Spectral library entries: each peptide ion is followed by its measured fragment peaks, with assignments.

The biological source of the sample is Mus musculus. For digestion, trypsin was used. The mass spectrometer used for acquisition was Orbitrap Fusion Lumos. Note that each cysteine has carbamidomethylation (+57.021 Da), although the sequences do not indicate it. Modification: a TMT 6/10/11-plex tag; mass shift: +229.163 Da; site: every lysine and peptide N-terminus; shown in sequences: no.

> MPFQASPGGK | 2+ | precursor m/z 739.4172
-----
120.081 (5) F immonium
121.029 (8)
136.076 (3)
149.060 (21)
173.150 (4)
175.119 (3)
175.157 (2)
176.160 (5)
186.153 (3)
188.160 (7)
217.134 (8) internal-PF-CO
229.167 (3)
230.171 (100) cleaved tag
245.129 (6) internal-PF
248.181 (13)
276.135 (2) internal-FQ
287.192 (3)
294.190 (1)
333.216 (27) a1
347.171 (2) internal-FQA
359.214 (2)
361.211 (28) b1
372.281 (3)
373.188 (9) internal-PFQ
376.276 (13) y1
400.276 (3)
429.246 (2)
430.246 (2)
432.255 (2)
433.253 (2)
433.298 (5) y2
447.313 (2)
458.264 (2) b2
487.308 (4)
490.319 (4) y3
513.245 (2)
530.350 (1)
531.257 (1) internal-PFQAS
558.345 (3)
559.355 (4)
561.356 (2)
577.337 (3) a3
586.371 (1)
587.372 (45) y4
605.332 (5) b3
618.378 (3)
622.359 (3)
659.393 (4)
674.404 (16) y5
678.366 (2)
705.397 (3) a4
719.427 (3)
733.391 (7) b4
745.441 (12) y6
758.462 (2)
776.433 (3) a5
804.427 (6) b5
856.474 (3) y7-NH3
873.499 (3) y7
891.460 (6) b6
962.504 (2)
1020.568 (3) y8
1117.620 (11) y9
1320.697 (1)
-----
Estimated probability: 99%

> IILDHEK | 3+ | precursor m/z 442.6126
-----
120.081 (7)
136.076 (9)
157.134 (4)
167.093 (2)
171.150 (2)
173.150 (5)
175.119 (3)
175.157 (3)
176.160 (5)
186.153 (4)
188.160 (6)
190.061 (2)
207.088 (3)
225.099 (5) internal-DH-CO
229.167 (2)
230.171 (100) cleaved tag
235.083 (2)
236.067 (5)
239.114 (3) internal-HE-CO
248.181 (6)
249.099 (3) internal-HE-H2O
253.094 (7) internal-DH
254.161 (2)
267.109 (5) internal-HE
301.244 (3)
303.682 (5)
312.688 (11) y3-H2O^2
315.260 (30) a1
320.172 (2)
321.693 (13) y3^2
326.685 (10)
329.239 (6)
331.255 (4)
342.271 (4)
343.255 (69) b1
359.250 (3) y1-NH3
370.202 (2) y4-H2O^2
376.277 (84) y1
377.239 (2)
379.206 (3) y4^2
388.256 (12)
402.253 (4) b5-H2O^2
411.259 (5) b5^2
426.743 (4) y5-H2O^2
428.344 (7) a2
456.339 (55) b2
458.282 (13)
475.345 (15)
487.309 (19) y2-H2O
491.303 (4)
505.319 (67) y2
515.304 (36)
541.429 (3) a3
569.423 (17) b3
574.414 (10)
586.450 (4)
588.357 (5)
612.466 (3)
624.368 (6) y3-H2O
642.378 (11) y3
652.363 (9)
684.450 (74) b4
757.405 (5) y4
870.488 (3) y5
-----
Estimated probability: 99%

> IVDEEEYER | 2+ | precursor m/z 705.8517
-----
136.072 (4)
136.076 (45) Y immonium
157.109 (4) y1-H2O
158.092 (13) y1-NH3
175.119 (100) y1
176.160 (7)
188.160 (6)
210.088 (4)
227.139 (18)
230.170 (71) cleaved tag
237.124 (10)
244.140 (5)
245.077 (6) internal-DE
246.156 (7)
255.134 (48)
255.144 (4)
259.140 (11)
265.119 (6) internal-EY-CO
269.125 (9)
283.129 (45)
287.135 (9) y2-NH3
293.114 (7) internal-EY
315.260 (18) a1
343.255 (29) b1
344.145 (5) internal-VDE
374.120 (6) internal-DEE
376.276 (6)
411.235 (5)
442.323 (8) b2
450.199 (10) y3-NH3
467.226 (19) y3
484.660 (4)
485.239 (4)
557.350 (34) b3
596.267 (17) y4
602.230 (4)
638.276 (4)
648.348 (5)
651.826 (8)
655.305 (7)
658.397 (5) a4
661.331 (5)
686.393 (18) b4
725.311 (12) y5
787.441 (6) a5
815.436 (26) b5
836.341 (7) y6-H2O
854.353 (35) y6
896.448 (5)
916.481 (9) a6
926.469 (4) b6-H2O
944.477 (27) b6
969.378 (8) y7
1031.516 (4)
1068.448 (20) y8
1079.548 (4) a7
1107.537 (4) b7
1181.532 (6)
1235.543 (5)
1236.552 (6)
1238.556 (4)
1252.571 (9)
1253.570 (25)
1256.578 (13)
-----
Estimated probability: 99%

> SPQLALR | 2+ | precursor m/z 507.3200
-----
120.081 (4)
136.076 (19)
156.077 (4)
156.114 (5)
157.134 (3)
158.093 (9) y1-NH3
173.150 (6)
175.119 (45) y1
175.157 (4)
176.160 (7)
186.153 (5)
188.160 (10)
193.634 (3)
195.088 (4)
226.119 (10)
230.171 (94) cleaved tag
248.181 (100)
271.177 (6) y2-NH3
271.661 (4)
272.193 (3)
289.208 (9) a1
301.244 (10)
317.203 (17) b1
329.239 (12)
331.218 (13)
339.203 (9) internal-PQL
342.214 (3) y3-NH3
359.213 (30)
368.222 (4)
376.276 (13)
393.234 (3)
410.240 (7) internal-PQLA
431.282 (6)
438.250 (3)
443.282 (25)
444.302 (8)
461.304 (4)
472.297 (25)
472.325 (6) y4
473.329 (57)
475.790 (8)
475.810 (3)
514.355 (15)
542.314 (29) b3
542.350 (16)
569.350 (7)
572.397 (5)
598.376 (6)
626.372 (29)
627.404 (5) a4
655.398 (17) b4
680.409 (4) y6-NH3
686.440 (7)
697.436 (19) y6
726.435 (19) b5
784.467 (7)
785.510 (3)
806.361 (4)
855.504 (11)
856.504 (21)
857.555 (4)
859.512 (14)
860.554 (3)
907.409 (3)
-----
Estimated probability: 95%

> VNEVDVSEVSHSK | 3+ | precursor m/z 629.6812
-----
120.081 (11)
155.082 (21)
169.098 (3) internal-VS-H2O
175.119 (7)
176.160 (3)
187.108 (8) internal-VS
197.104 (6) internal-SH-CO
201.124 (4) internal-EV-CO
215.103 (6) internal-VD
217.082 (6) internal-SE
225.099 (17) internal-SH
229.119 (3) internal-EV
230.171 (73) cleaved tag
237.124 (5)
244.093 (7) internal-NE
248.181 (7)
284.125 (6)
291.683 (9) y3-H2O^2
298.141 (4)
300.688 (19) y3^2
301.244 (8) a1
302.151 (24)
329.240 (14) b1
335.199 (5) y4-H2O^2
344.204 (8) y4^2
359.214 (6)
373.188 (9)
376.277 (46) y1
443.283 (11) b2
445.298 (5) y2-H2O
458.282 (7)
463.309 (95) y2
473.292 (5)
473.330 (69)
482.310 (4)
539.340 (6)
544.331 (8) a3
545.236 (5)
572.325 (48) b3
573.308 (15)
586.413 (4)
600.368 (26) y3
669.389 (5) y4-H2O
671.394 (23) b4
687.400 (33) y4
695.431 (3)
702.352 (12)
719.380 (4)
782.463 (3)
786.421 (100) b5
786.468 (7) y5
802.416 (5)
830.411 (9)
873.453 (4)
885.489 (18) b6
954.510 (11) b7-H2O
972.521 (15) b7
1002.543 (4) y7
1003.544 (5) y7 13C
1073.568 (6) a8
1083.554 (6) b8-H2O
1084.555 (7) b8-H2O 13C
1101.564 (18) b8
1200.629 (4) b9
-----
Estimated probability: 99%

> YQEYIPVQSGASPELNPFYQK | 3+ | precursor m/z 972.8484
-----
120.081 (26) F immonium
136.076 (29) Y immonium
167.082 (8)
169.134 (20)
175.119 (20)
183.149 (7)
185.092 (18)
197.129 (10)
198.088 (12) internal-SGA-H2O
199.108 (15)
212.103 (9)
216.098 (18) internal-SGA
217.134 (11)
227.103 (49)
230.170 (79) cleaved tag
245.129 (8)
248.181 (16)
295.141 (8)
296.126 (7) internal-SPE-H2O
299.136 (9)
314.135 (10) internal-SPE
325.188 (17) internal-PVQ
344.214 (9)
367.162 (8)
376.276 (41) y1
387.134 (7)
393.234 (10) b1
406.189 (11)
413.167 (18)
415.288 (7)
443.282 (32)
454.231 (10) internal-PELN
487.308 (10) y2-NH3
504.334 (21) y2
521.292 (16) b2
556.366 (64)
615.255 (15)
622.341 (11) a3
627.440 (10)
632.283 (34)
650.335 (52) b3
655.435 (100)
658.374 (15)
667.399 (17) y3
745.367 (17)
757.442 (13)
761.425 (11)
768.519 (49)
785.403 (11) a4
786.408 (15)
813.398 (72) b4
814.461 (8) y4
825.540 (27)
856.510 (8)
898.485 (12) a5
903.497 (11)
911.520 (31) y5
926.483 (43) b5
926.589 (16)
931.431 (27)
1060.471 (9)
1122.599 (7) b7
1157.525 (71)
1270.612 (7)
-----
Estimated probability: 99%